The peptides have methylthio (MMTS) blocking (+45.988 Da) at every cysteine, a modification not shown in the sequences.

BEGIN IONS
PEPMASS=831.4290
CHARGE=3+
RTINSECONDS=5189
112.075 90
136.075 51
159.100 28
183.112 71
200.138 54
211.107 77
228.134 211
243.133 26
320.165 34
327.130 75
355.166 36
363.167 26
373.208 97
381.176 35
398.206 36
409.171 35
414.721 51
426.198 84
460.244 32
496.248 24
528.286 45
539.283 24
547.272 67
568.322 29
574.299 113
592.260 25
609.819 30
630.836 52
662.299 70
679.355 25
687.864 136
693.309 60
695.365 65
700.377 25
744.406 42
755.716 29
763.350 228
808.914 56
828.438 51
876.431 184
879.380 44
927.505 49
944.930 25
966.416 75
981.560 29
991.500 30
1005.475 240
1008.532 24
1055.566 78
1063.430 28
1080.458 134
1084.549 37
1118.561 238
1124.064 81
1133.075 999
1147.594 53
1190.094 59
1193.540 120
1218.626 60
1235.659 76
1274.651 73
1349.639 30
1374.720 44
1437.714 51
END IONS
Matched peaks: 136.075 (immonium Y), 200.138 (a2+), 211.107 (b2-NH3+), 228.134 (b2+), 243.133 (int(LE)), 373.208 (y3+), 460.244 (y4+), 528.286 (b9++), 547.272 (y5+), 568.322 (b5+), 609.819 (b10++), 662.299 (y6+), 679.355 (b11-NH3++), 687.864 (b11++), 700.377 (int(PSRPVY)), 744.406 (b12++), 755.716 (y19+++), 763.350 (y7+), 876.431 (y8+), 927.505 (b8+), 1005.475 (y9+), 1055.566 (b9+), 1084.549 (y18++), 1118.561 (y10+), 1124.064 (y19-H2O++), 1133.075 (y19++), 1190.094 (y20++), 1218.626 (b10+), 1274.651 (y11+), 1374.720 (b11+), 1437.714 (y12+)
Candidates:
1. LNPSRPVYQYK(fo)LEITDSSPEK (85%)
Molecular formula: C111H174N28O37 | Theoretical neutral mass: 2491.2595 Da | Precursor mass error: +2.3 ppm | Bond coverage: 15 of 20

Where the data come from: The protease here was trypsin. The instrument in this experiment was LTQ Orbitrap Elite.